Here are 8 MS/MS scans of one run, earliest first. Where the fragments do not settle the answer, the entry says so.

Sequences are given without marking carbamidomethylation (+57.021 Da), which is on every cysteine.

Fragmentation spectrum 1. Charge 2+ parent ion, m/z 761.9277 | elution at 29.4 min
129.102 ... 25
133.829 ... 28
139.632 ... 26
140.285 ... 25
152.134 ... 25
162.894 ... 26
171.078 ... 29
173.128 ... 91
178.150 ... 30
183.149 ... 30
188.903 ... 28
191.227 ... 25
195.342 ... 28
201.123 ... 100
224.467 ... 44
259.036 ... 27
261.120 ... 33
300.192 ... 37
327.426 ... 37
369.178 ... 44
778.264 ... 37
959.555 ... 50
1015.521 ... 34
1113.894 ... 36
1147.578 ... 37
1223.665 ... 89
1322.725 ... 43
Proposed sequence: SIVYTDATGNILKK
Confidence in the match: 60%
Ions assigned:
| m/z | ion |
|---|---|
| 129.102 | y1-H2O |
| 173.128 | a2 |
| 201.123 | b2 |
| 300.192 | b3 |
| 959.555 | y9 |
| 1223.665 | y11 |
| 1322.725 | y12 |

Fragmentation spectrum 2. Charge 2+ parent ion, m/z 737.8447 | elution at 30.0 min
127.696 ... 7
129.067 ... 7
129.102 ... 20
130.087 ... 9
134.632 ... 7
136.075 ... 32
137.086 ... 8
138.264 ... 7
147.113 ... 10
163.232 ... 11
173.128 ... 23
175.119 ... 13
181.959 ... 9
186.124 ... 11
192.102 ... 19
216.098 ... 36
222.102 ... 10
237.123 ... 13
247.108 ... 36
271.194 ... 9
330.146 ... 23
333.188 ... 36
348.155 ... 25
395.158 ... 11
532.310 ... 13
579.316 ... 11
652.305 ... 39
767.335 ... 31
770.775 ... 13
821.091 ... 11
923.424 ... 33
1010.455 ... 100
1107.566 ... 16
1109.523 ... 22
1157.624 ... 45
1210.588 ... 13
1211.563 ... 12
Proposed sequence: YTTVSGVDGFDGTR
Confidence in the match: 99%
Elemental formula: C63H95N17O24
Bonds covered: 7 of 13
Order not shown by the fragments: Y1-T3, G6-V7, G9-D11, G12-T13
Ions assigned:
| m/z | ion |
|---|---|
| 136.075 | Imm-Y |
| 175.119 | y1 |
| 237.123 | a2 |
| 247.108 | b2-H2O |
| 333.188 | y3 |
| 348.155 | b3-H2O |
| 652.305 | y6 |
| 767.335 | y7 |
| 923.424 | y9 |
| 1010.455 | y10 |
| 1109.523 | y11 |

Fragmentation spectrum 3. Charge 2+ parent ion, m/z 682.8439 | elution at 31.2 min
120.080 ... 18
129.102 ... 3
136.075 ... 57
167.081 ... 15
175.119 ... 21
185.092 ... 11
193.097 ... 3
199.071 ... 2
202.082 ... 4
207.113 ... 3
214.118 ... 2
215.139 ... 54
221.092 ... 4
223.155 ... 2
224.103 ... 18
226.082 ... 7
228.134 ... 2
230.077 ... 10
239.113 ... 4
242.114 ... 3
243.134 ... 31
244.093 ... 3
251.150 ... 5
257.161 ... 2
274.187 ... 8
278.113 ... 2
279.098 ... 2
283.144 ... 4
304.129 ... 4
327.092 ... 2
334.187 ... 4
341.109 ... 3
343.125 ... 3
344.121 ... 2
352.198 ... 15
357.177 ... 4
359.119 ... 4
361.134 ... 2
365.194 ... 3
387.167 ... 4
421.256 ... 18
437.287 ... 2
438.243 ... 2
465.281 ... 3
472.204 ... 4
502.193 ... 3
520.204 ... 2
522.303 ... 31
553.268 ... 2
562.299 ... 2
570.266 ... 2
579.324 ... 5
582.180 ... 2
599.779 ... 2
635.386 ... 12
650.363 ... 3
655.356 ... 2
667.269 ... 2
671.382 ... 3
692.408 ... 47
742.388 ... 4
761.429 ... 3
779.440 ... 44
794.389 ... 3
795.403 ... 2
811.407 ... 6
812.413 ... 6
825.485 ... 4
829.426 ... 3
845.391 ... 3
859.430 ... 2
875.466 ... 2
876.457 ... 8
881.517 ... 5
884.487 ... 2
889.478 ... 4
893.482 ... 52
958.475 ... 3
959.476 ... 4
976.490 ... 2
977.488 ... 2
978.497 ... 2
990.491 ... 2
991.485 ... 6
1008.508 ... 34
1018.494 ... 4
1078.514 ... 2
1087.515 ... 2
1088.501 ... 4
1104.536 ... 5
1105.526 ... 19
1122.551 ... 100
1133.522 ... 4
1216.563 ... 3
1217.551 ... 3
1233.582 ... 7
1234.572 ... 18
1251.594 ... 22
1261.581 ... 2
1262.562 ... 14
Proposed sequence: IENDNSGLTFVR
Confidence in the match: 99%
Elemental formula: C58H93N17O21
Bonds covered: 11 of 11
Order not shown by the fragments: none
Ions assigned:
| m/z | ion |
|---|---|
| 120.080 | Imm-F |
| 175.119 | y1 |
| 202.082 | internal NS |
| 215.139 | a2 |
| 226.082 | internal EN-H2O |
| 230.077 | internal ND |
| 243.134 | b2 |
| 244.093 | internal EN |
| 257.161 | y2-NH3 |
| 274.187 | y2 |
| 341.109 | internal END-H2O |
| 344.121 | internal NDN |
| 357.177 | b3 |
| 359.119 | internal END |
| 421.256 | y3 |
| 438.243 | y8-H2O 2+ |
| 472.204 | b4 |
| 522.303 | y4 |
| 553.268 | y10-NH3 2+ |
| 635.386 | y5 |
| 692.408 | y6 |
| 761.429 | y7-H2O |
| 779.440 | y7 |
| 875.466 | y8-H2O |
| 876.457 | y8-NH3 |
| 893.482 | y8 |
| 990.491 | y9-H2O |
| 991.485 | y9-NH3 |
| 1008.508 | y9 |
| 1104.536 | y10-H2O |
| 1105.526 | y10-NH3 |
| 1122.551 | y10 |
| 1233.582 | y11-H2O |
| 1234.572 | y11-NH3 |
| 1251.594 | y11 |

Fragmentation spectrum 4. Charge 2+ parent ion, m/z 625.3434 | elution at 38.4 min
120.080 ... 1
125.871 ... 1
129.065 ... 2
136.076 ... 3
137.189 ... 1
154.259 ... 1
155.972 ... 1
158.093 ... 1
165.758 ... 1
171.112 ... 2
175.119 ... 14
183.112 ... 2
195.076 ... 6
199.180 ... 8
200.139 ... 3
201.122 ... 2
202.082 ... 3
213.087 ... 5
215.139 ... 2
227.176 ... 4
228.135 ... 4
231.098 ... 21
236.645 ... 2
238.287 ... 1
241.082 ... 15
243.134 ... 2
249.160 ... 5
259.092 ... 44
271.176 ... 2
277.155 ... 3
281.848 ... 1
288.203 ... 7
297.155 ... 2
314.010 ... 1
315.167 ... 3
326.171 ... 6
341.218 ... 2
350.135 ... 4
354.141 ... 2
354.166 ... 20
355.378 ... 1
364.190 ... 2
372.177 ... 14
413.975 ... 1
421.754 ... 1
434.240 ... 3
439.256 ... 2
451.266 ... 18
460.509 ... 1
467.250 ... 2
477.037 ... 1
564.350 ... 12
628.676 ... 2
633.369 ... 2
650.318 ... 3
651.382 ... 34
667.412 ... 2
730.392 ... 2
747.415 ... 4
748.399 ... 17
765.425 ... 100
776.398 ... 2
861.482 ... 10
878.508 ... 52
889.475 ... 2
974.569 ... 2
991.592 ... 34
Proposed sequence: EELLNSLYIR
Confidence in the match: 99%
Elemental formula: C56H92N14O18
Bonds covered: 8 of 9
Order not shown by the fragments: none
Ions assigned:
| m/z | ion |
|---|---|
| 136.076 | Imm-Y |
| 158.093 | y1-NH3 |
| 175.119 | y1 |
| 183.112 | internal SL-H2O |
| 199.180 | internal LL-CO |
| 200.139 | internal LN-CO |
| 201.122 | internal SL |
| 202.082 | internal NS |
| 215.139 | internal EL-CO |
| 227.176 | internal LL |
| 228.135 | internal LN |
| 231.098 | a2 |
| 241.082 | b2-H2O |
| 243.134 | internal EL |
| 249.160 | internal LY-CO |
| 259.092 | b2 |
| 271.176 | y2-NH3 |
| 277.155 | internal LY |
| 288.203 | y2 |
| 297.155 | internal LNS-H2O |
| 315.167 | internal LNS |
| 341.218 | internal LLN |
| 354.166 | b3-H2O |
| 372.177 | b3 |
| 434.240 | y3-NH3 |
| 451.266 | y3 |
| 467.250 | b4-H2O |
| 564.350 | y4 |
| 633.369 | y5-H2O |
| 651.382 | y5 |
| 747.415 | y6-H2O |
| 748.399 | y6-NH3 |
| 765.425 | y6 |
| 861.482 | y7-NH3 |
| 878.508 | y7 |
| 974.569 | y8-NH3 |
| 991.592 | y8 |

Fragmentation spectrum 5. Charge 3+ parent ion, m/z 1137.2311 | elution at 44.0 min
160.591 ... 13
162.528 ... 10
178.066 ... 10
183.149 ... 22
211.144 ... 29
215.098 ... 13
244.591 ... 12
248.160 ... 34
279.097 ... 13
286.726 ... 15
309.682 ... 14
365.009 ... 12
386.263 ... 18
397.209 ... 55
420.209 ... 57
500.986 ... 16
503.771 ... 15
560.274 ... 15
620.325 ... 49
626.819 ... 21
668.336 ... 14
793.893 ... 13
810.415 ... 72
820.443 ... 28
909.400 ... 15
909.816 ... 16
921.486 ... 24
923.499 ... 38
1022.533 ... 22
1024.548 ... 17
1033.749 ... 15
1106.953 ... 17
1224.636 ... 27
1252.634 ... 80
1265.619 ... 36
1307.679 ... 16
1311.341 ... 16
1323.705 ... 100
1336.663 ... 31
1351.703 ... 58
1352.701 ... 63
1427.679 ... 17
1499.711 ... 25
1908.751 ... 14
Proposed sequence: RVYLYDLTNNVPLADYYADQTTSLTVGDTK
Confidence in the match: 90%
Elemental formula: C152H233N37O52
Bonds covered: 14 of 29
Order not shown by the fragments: R1-D6, P12-Y16, D19-Q20, S23-L24, T25-V26, G27-D28, T29-K30
Ions assigned:
| m/z | ion |
|---|---|
| 183.149 | internal PL-CO |
| 211.144 | internal PL |
| 248.160 | y2 |
| 279.097 | internal YD |
| 397.209 | internal PLAD |
| 420.209 | y4 |
| 503.771 | b8-H2O 2+ |
| 560.274 | internal PLADY |
| 620.325 | y6 |
| 626.819 | b10 2+ |
| 810.415 | b6 |
| 820.443 | y8 |
| 921.486 | y9 |
| 923.499 | b7 |
| 1022.533 | y10 |
| 1024.548 | b8 |
| 1224.636 | a10 |
| 1252.634 | b10 |
| 1265.619 | y12 |
| 1323.705 | a11 |
| 1336.663 | y13 |
| 1351.703 | b11 |
| 1352.701 | b11 13C |
| 1499.711 | y14 |

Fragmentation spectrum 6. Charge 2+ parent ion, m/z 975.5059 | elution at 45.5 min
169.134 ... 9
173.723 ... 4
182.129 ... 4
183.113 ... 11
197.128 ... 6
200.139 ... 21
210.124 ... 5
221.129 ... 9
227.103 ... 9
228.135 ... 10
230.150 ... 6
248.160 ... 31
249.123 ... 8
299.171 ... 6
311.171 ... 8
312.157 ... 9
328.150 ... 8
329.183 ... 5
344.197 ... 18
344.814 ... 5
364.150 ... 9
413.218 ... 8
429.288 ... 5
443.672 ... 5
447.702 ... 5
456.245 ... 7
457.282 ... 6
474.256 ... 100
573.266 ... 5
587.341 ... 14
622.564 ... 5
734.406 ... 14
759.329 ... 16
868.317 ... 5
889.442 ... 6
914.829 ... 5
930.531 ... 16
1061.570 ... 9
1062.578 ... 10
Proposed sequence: QVTFDQGIMPVFIPETK
Confidence in the match: 99%
Elemental formula: C90H140N20O26S
Bonds covered: 8 of 16
Order not shown by the fragments: Q1-V2, F4-I8, P10-V11, P14-E15, T16-K17
Ions assigned:
| m/z | ion |
|---|---|
| 169.134 | internal PV-CO |
| 197.128 | internal PV |
| 200.139 | a2 |
| 210.124 | b2-H2O |
| 221.129 | internal TF-CO |
| 227.103 | internal PE |
| 228.135 | b2 |
| 230.150 | y2-H2O |
| 248.160 | y2 |
| 249.123 | internal TF |
| 299.171 | internal QGI |
| 311.171 | b3-H2O |
| 312.157 | b3-NH3 |
| 328.150 | internal PET |
| 329.183 | b3 |
| 344.197 | internal PVF |
| 364.150 | internal TFD |
| 456.245 | y4-H2O |
| 457.282 | internal PVFI |
| 474.256 | y4 |
| 573.266 | b5-H2O |
| 587.341 | y5 |
| 734.406 | y6 |
| 759.329 | b7-NH3 |
| 889.442 | b8 |
| 930.531 | y8 |
| 1061.570 | y9 |
| 1062.578 | y9 13C |

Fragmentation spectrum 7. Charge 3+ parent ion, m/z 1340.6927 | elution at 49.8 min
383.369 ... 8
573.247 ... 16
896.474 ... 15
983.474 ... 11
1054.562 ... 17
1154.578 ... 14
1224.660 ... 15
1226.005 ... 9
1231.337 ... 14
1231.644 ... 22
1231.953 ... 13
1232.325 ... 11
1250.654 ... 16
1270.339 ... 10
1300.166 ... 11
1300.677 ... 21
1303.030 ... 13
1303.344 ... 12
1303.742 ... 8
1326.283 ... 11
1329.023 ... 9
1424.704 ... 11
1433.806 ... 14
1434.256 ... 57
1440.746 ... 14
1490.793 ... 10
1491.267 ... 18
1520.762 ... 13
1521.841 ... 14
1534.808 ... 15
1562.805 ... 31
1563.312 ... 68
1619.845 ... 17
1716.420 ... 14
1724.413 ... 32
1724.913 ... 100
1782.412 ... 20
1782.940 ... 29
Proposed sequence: DVDKDPLLGSNPAVVFNMPLSSGLLTDKLTTNYLESR
Confidence in the match: 90%
Elemental formula: C177H287N45O59S
Bonds covered: 10 of 36
Order not shown by the fragments: D1-D5, P6-L8, G9-S10, P12-V14, F16-M18, P19-L25, T26-D27, K28-L29, T30-R37
Ions assigned:
| m/z | ion |
|---|---|
| 573.247 | b5 |
| 896.474 | b8 |
| 983.474 | y8 |
| 1054.562 | y19 2+ |
| 1154.578 | b11 |
| 1224.660 | y10 |
| 1250.654 | y22 2+ |
| 1300.166 | y23 2+ |
| 1300.677 | y23 2+ 13C |
| 1440.746 | y12 |
| 1490.793 | y27 2+ |
| 1562.805 | y29 2+ |
| 1563.312 | y29 2+ 13C |
| 1724.413 | y32 2+ |
| 1724.913 | y32 2+ 13C |

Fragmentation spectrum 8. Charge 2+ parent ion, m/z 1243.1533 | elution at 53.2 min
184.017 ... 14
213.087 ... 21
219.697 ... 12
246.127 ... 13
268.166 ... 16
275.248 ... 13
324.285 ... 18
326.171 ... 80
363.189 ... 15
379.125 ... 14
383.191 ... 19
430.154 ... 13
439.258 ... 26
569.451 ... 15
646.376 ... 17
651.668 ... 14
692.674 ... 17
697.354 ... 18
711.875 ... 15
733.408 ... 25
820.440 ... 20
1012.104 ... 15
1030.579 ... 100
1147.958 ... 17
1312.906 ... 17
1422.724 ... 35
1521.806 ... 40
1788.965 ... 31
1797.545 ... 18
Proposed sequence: DPLLGSNPAVVFNMPLSSGLLTDK
Confidence in the match: 90%
Elemental formula: C111H181N27O35S
Bonds covered: 11 of 23
Order not shown by the fragments: D1-P2, G5-N7, P8-V10, F12-M14, P15-L16, G19-L21, T22-K24
Ions assigned:
| m/z | ion |
|---|---|
| 213.087 | b2 |
| 268.166 | internal PAV |
| 326.171 | b3 |
| 363.189 | y3 |
| 439.258 | b4 |
| 646.376 | y6 |
| 697.354 | b7 |
| 711.875 | y13 2+ |
| 733.408 | y7 |
| 820.440 | y8 |
| 1030.579 | y10 |
| 1422.724 | y13 |
| 1521.806 | y14 |
| 1788.965 | y17 |

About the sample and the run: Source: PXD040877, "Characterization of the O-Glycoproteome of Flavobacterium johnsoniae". Sample from Flavobacterium johnsoniae UW101. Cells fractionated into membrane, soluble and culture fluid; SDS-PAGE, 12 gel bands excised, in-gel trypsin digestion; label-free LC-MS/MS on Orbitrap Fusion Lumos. Experimental condition: strain: UW101; extract: SDS-PAGE gel bands, trypsin digest. Proteolytic enzyme: trypsin. The mass spectrometer was Orbitrap Fusion Lumos.